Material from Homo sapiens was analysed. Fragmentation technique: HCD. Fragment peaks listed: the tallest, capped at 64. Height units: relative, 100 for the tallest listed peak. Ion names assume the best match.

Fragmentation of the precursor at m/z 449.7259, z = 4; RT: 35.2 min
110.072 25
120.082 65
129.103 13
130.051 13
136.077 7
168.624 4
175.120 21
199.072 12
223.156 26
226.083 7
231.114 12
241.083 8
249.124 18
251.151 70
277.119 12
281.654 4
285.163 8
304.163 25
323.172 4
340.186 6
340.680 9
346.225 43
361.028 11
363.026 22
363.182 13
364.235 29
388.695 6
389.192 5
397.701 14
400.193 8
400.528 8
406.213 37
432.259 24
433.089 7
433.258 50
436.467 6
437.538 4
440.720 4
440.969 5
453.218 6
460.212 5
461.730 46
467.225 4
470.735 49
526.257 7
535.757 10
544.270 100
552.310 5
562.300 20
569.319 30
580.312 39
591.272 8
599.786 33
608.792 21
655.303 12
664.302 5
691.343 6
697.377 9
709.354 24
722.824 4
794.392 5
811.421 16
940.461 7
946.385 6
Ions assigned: {"175.120": "y(1) +R", "304.163": "y(2) +E", "432.259": "y(3) +K", "569.319": "y(4) +H", "285.163": "y(4)²⁺", "697.377": "y(5) +Q", "811.421": "y(6) +N", "406.213": "y(6)²⁺", "940.461": "y(7) +E", "470.735": "y(7)²⁺", "544.270": "y(8)²⁺ +F", "363.182": "y(8)³⁺", "608.792": "y(9)²⁺ +E", "251.151": "b(2) +HL", "364.235": "b(3) +L", "580.312": "b(5) +SE", "709.354": "b(6) +E", "340.186": "y(5)-H2O²⁺", "340.680": "y(5)-NH3²⁺", "794.392": "y(6)-NH3", "397.701": "y(6)-NH3²⁺", "461.730": "y(7)-H2O²⁺", "535.757": "y(8)-NH3²⁺", "599.786": "y(9)-H2O²⁺", "664.302": "y(10)-H2O²⁺", "346.225": "b(3)-H2O", "433.258": "b(4)-H2O", "562.300": "b(5)-H2O", "281.654": "b(5)-H2O²⁺", "691.343": "b(6)-H2O", "223.156": "a(2)", "249.124": "internal EF-CO", "277.119": "internal EF", "110.072": "immonium H", "120.082": "immonium F"}
Best candidate: HLLSEEFENQHKER (prob. 99%)
Modified residues: none | Theoretical neutral mass: 1794.8649 Da | Matched intensity: 81% | Cleavages seen: 11 of 13 | Organism: Homo sapiens | Observed mass: 1794.874 Da | Order taken from the database: H1-L2, S4-E5